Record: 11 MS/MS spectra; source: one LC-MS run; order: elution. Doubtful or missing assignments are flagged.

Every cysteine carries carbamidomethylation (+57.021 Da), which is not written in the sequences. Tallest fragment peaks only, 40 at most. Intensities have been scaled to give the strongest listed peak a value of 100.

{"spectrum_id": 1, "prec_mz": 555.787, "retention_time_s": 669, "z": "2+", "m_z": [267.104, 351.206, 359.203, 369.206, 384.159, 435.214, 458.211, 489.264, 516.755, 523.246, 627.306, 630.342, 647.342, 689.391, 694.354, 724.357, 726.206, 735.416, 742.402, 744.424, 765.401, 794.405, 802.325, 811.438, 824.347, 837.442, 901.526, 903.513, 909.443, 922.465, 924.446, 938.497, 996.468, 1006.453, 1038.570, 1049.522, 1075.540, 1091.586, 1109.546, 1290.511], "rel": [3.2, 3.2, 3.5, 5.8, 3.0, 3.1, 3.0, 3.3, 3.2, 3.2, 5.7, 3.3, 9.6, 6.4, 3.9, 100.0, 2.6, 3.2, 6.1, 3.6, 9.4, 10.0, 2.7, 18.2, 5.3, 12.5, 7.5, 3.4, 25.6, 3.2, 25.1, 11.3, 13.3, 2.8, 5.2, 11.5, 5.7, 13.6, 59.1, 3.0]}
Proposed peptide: ATTLPDVHEK
Confidence: 0.75
Competing matches: none of these (0.25)
Peak annotations: 369.206 is b4-18, 627.306 is y5, 724.357 is y6, 837.442 is y7, 938.497 is y8

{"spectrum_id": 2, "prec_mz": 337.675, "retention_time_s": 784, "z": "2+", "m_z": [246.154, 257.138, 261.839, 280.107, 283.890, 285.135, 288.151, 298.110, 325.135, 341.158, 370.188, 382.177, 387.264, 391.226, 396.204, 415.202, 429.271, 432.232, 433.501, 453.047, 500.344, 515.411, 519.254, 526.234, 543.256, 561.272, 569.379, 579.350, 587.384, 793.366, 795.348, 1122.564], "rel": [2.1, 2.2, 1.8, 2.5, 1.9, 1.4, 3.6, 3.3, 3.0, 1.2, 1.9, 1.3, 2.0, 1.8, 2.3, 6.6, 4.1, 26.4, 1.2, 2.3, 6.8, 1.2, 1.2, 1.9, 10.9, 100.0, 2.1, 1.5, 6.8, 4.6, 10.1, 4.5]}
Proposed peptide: not identified

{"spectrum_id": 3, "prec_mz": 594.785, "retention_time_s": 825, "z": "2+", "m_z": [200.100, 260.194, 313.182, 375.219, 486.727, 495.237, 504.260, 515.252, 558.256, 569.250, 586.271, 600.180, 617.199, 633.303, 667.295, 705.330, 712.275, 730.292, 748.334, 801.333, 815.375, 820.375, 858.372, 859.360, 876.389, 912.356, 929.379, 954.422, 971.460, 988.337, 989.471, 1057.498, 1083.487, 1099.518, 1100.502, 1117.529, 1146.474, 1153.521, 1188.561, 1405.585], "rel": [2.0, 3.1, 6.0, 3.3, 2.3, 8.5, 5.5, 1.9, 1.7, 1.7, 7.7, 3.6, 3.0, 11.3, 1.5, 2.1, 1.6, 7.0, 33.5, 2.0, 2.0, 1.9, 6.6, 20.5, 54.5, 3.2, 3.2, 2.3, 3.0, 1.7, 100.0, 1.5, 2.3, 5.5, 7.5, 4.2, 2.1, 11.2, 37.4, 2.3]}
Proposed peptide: none found

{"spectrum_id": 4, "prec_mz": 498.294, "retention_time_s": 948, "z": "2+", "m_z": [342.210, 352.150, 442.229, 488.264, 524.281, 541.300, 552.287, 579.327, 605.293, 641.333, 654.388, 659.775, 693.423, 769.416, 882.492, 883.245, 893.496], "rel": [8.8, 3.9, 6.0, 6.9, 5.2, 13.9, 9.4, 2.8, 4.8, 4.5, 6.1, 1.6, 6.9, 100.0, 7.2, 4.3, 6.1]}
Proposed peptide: LLEKHLDK
Confidence: 0.30
Competing matches: none of these (0.70)
Peak annotations: 769.416 is y6, 882.492 is y7

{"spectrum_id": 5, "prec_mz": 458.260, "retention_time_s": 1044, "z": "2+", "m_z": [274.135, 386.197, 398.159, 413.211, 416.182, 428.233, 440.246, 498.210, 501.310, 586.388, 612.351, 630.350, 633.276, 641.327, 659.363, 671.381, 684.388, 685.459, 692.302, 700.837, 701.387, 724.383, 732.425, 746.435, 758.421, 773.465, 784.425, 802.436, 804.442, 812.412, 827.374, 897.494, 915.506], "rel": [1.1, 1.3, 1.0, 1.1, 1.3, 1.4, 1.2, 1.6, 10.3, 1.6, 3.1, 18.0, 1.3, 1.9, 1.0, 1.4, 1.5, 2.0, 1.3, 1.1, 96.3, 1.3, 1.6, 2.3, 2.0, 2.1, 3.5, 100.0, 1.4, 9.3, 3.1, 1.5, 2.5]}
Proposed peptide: ITAENVLR
Confidence: 0.85
Competing matches: none of these (0.15)
Bond coverage: 4 of 7
Peak annotations: 501.310 is y4, 612.351 is y5-18, 630.350 is y5, 701.387 is y6, 724.383 is b7-17, 784.425 is y7-18, 802.436 is y7

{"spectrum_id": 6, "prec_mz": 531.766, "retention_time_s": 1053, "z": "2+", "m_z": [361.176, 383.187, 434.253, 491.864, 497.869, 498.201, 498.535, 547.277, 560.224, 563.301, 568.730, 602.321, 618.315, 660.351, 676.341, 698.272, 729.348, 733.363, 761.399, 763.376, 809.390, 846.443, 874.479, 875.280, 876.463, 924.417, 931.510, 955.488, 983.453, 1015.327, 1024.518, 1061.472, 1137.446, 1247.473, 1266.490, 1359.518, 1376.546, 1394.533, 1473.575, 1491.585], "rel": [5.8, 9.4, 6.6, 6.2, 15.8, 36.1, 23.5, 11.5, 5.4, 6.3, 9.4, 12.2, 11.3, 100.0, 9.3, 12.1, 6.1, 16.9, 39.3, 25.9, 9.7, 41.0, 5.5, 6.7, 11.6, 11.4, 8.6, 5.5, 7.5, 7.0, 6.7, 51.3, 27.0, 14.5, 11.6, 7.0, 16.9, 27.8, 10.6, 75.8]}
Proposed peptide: ADLSTADLEK
Confidence: 0.75
Competing matches: none of these (0.25)
Peak annotations: 676.341 is y6, 763.376 is y7, 876.463 is y8

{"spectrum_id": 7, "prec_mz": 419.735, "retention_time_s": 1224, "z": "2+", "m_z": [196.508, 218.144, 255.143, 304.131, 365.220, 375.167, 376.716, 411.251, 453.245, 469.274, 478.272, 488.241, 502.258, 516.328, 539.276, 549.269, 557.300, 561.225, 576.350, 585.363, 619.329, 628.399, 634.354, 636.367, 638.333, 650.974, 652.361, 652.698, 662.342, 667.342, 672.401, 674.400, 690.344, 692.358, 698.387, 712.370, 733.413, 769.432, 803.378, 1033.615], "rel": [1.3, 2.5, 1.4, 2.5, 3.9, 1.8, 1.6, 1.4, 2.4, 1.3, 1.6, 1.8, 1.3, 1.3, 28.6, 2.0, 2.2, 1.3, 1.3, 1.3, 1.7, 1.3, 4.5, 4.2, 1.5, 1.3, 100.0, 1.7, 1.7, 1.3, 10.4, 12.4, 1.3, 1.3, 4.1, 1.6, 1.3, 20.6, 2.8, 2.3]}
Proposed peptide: SVLSSFAK
Confidence: 0.55
Competing matches: none of these (0.45)
Peak annotations: 365.220 is y3, 539.276 is y5, 634.354 is y6-18, 652.361 is y6, 692.358 is b7, 733.413 is y7-18

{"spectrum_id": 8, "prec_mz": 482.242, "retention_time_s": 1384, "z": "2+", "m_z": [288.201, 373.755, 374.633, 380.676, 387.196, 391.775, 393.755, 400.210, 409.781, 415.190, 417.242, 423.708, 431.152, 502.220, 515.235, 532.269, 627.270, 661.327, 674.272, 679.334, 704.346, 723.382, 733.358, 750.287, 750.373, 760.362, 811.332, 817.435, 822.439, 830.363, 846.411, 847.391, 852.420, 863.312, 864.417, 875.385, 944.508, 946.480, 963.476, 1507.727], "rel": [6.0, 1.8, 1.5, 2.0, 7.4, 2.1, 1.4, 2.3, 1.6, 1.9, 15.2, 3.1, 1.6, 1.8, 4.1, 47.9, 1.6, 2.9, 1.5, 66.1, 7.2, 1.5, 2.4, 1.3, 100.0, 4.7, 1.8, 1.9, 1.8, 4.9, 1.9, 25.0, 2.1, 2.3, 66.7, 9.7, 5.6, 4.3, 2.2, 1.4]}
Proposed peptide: VNFDAELR
Confidence: 0.60
Competing matches: none of these (0.40)
Peak annotations: 288.201 is y2, 417.242 is y3, 423.708 is y7-18^2, 733.358 is y6-17, 750.373 is y6, 846.411 is y7-18, 847.391 is y7-17, 864.417 is y7

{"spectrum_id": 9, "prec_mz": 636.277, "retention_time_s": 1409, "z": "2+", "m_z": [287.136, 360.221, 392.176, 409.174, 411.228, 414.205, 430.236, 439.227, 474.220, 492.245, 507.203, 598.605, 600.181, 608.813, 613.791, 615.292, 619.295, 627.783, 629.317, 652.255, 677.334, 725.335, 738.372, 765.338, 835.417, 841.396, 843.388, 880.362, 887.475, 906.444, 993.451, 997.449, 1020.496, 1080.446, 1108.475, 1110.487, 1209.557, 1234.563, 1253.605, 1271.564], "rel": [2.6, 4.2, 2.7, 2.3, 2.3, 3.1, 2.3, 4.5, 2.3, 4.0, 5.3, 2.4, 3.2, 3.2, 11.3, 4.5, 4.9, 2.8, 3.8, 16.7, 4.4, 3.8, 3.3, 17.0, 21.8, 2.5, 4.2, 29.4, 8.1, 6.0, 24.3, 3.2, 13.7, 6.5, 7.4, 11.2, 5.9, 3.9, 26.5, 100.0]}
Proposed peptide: YDLDLCEESK
Confidence: 0.95
Bond coverage: 5 of 9
Peak annotations: 392.176 is b3, 474.220 is y4-18, 507.203 is b4, 652.255 is y5, 765.338 is y6, 880.362 is y7, 993.451 is y8, 1108.475 is y9

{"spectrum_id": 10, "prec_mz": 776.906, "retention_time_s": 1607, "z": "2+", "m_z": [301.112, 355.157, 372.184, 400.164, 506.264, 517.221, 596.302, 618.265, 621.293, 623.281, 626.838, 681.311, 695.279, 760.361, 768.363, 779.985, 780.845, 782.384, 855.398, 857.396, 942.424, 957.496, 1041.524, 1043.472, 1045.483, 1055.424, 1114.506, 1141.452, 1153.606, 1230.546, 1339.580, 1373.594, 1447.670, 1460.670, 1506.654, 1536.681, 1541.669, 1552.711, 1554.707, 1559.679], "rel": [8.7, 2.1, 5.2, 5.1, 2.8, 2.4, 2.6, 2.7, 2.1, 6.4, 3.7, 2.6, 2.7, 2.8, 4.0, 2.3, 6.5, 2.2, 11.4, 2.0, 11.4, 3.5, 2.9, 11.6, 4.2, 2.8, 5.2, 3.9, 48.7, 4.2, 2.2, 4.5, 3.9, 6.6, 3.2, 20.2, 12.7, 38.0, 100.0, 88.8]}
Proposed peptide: no reliable match

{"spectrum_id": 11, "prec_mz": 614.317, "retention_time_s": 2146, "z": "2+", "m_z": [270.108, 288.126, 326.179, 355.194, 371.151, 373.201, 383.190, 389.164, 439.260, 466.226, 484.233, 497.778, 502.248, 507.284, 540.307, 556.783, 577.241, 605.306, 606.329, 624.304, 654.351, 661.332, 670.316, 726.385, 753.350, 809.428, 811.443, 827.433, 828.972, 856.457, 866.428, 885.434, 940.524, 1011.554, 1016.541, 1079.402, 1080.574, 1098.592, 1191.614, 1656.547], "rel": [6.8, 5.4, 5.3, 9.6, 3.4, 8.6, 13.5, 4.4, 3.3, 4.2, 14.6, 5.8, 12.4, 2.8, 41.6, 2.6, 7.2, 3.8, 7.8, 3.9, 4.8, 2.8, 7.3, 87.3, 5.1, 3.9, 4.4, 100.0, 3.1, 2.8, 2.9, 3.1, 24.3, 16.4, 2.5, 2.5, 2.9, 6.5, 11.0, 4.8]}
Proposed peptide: none found

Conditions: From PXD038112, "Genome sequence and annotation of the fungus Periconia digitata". Material from Periconia digitata was analysed. Sample details: strain: Y3 (CNCM I-4278); material: mycelium. The protease here was trypsin. Data acquired on timsTOF Pro.